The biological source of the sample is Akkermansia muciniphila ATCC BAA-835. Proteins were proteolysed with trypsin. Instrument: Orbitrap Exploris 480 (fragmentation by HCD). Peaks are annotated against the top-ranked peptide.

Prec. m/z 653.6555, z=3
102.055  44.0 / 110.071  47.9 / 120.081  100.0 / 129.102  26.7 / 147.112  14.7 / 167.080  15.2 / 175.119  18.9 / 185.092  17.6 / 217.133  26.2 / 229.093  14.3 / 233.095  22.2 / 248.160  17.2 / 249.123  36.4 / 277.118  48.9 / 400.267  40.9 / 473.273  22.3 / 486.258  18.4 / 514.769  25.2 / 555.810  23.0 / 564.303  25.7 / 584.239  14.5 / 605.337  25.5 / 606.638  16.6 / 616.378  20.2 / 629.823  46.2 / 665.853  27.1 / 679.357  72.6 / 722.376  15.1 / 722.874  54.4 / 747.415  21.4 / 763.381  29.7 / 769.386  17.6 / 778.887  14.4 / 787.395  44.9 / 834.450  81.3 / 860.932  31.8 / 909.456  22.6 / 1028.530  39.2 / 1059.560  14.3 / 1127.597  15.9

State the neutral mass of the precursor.
M = (m/z − 1.00728) × 3 = 1957.945 Da.

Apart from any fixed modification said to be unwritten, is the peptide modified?
Modifications to report: none.

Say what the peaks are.
- y1+ +R, 175.119
- y6+, 616.378
- y7+ +M, 747.415
- y8+ +S, 834.450
- y9++ +H, 486.258
- y10+ +G, 1028.530
- y10++, 514.769
- y11+ +V, 1127.597
- y11++, 564.303
- y12++ +M, 629.823
- y13++ +V, 679.357
- a1+, 102.055
- a2+, 233.095
- int. NN, 229.093
- immonium H, 110.071

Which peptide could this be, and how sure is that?
EMNNIVMVGHSMGGLITR [0.90]

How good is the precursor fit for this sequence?
Using the theoretical m/z of 653.6585, one obtains an error of -4.6 ppm.

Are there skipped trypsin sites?
None.

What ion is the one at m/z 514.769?
m/z 514.769 = y10++; the last 10 residues (GHSMGGLITR), charge 2+.

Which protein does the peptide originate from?
Alpha/beta hydrolase (Amuc_0194, B2UM89), residues 320 to 337.